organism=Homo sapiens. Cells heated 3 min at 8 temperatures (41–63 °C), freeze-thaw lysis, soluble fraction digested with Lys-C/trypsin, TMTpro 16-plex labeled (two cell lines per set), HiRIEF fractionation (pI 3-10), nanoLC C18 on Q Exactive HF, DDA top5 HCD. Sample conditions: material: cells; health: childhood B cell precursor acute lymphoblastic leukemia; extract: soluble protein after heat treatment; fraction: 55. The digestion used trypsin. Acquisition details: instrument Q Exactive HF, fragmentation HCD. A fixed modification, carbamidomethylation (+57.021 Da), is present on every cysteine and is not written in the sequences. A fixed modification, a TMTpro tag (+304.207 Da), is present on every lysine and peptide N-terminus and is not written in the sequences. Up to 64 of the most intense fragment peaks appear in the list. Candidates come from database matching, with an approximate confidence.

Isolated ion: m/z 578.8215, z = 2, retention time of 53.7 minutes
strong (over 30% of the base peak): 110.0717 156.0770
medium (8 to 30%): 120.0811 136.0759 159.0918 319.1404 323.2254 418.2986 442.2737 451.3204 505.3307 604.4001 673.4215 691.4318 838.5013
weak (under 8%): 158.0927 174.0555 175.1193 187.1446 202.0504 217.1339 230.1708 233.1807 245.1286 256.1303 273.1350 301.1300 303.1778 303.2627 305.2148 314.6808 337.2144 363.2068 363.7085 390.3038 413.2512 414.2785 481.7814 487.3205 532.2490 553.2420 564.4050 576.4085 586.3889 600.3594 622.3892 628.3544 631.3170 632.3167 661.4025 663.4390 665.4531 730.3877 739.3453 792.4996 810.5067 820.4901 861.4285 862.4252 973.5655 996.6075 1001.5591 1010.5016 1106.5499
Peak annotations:
156.0770,y1
319.1404,y2
553.2420,y4
739.3453,y6
418.2986,b1
505.3307,b2
604.4001,b3
691.4318,b4
838.5013,b5
1001.5591,b6
301.1300,y2-18
487.3205,b2-18
586.3889,b3-18
673.4215,b4-18
820.4901,b5-18
390.3038,a1
576.4085,a3
663.4390,a4
810.5067,a5
973.5655,a6
110.0717,immonium H
120.0811,immonium F
136.0759,immonium Y
305.2148,tag ion
Best candidate: ISVSFYH
Confidence: 98%
Formula: C49[13C]7H82N10[15N]2O14
Calculated mass: 1155.6249 Da
Mass error: +3.1 ppm
Share of listed intensity explained: 74%
Backbone bonds with an ion: 6 of 6
Organism: Homo sapiens
Observed mass: 1155.628 Da
Specificity: one end was not made by the enzyme
Order not fixed by the main ion series: none